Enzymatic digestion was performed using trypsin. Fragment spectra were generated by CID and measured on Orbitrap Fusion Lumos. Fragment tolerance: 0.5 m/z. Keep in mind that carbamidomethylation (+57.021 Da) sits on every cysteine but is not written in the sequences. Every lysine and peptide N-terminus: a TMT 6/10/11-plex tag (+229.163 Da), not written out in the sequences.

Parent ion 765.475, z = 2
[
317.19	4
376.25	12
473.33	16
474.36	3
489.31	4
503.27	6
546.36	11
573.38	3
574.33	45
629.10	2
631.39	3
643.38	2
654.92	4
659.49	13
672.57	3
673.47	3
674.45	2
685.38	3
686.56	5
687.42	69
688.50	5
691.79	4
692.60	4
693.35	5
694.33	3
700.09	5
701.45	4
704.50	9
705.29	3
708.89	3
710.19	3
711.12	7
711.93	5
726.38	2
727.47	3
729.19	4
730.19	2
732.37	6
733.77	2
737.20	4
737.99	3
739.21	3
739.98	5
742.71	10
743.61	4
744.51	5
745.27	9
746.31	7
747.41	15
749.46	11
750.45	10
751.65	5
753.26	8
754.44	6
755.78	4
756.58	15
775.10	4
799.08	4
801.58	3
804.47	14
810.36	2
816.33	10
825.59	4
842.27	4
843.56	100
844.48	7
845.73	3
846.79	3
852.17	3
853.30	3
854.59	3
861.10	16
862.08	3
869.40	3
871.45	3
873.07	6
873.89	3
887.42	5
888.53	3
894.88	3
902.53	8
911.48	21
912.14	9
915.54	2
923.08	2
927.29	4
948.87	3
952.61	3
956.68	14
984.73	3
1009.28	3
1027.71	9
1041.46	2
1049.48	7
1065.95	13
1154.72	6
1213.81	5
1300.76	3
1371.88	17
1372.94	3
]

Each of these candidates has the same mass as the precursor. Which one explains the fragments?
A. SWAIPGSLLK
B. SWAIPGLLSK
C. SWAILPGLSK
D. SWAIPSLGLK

Answer: D
For the b and y ions, the match counts are 13 for A, 11 for B, 11 for C and 17 for D.

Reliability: 99%
Fragment matches: b1 = 317.19, y1 = 376.25, y2 = 489.31, b2 = 503.27, y3 or a3 = 546.36, b3 = 574.33, y4 = 659.49, b4 = 687.42, b4 13C = 688.50, parent-H2O++ = 756.58, y6-H2O = 825.59, y6 = 843.56, y6 13C = 844.48, b6 = 871.45, y7 = 956.68, b7 = 984.73, y8 = 1027.71, b9 = 1154.72, y9 = 1213.81